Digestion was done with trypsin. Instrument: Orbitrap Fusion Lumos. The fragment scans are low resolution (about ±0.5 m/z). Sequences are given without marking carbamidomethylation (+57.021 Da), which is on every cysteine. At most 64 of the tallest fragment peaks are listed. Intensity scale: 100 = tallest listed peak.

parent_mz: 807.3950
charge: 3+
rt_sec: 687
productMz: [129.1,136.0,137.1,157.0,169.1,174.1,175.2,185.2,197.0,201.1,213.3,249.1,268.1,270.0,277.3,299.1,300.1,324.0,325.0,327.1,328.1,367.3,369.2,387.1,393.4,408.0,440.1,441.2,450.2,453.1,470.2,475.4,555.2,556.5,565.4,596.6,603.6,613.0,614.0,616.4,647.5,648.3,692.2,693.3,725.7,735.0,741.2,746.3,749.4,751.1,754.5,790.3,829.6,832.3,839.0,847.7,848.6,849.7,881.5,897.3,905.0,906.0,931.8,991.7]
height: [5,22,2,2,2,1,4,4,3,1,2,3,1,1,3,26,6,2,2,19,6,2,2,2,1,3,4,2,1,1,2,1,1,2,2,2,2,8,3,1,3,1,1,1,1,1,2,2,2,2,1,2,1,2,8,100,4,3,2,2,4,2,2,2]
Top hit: YYLATDPVTGDLYVSDTNTRR
Probability: 0.99
Runners-up: none in contention
PTMs: none
Molecular formula: C106H162N28O37
Monoisotopic mass: 2419.1656 Da
Precursor mass error: -1.0 ppm
Explained intensity: 62%
Explained peaks:
136.0 imm. Y
175.2 y1
299.1 a2
327.1 b2
440.1 b3
613.0 y10²⁺
647.5 y5
648.3 y5+i
749.4 y13²⁺
847.7 y15²⁺
905.0 y16²⁺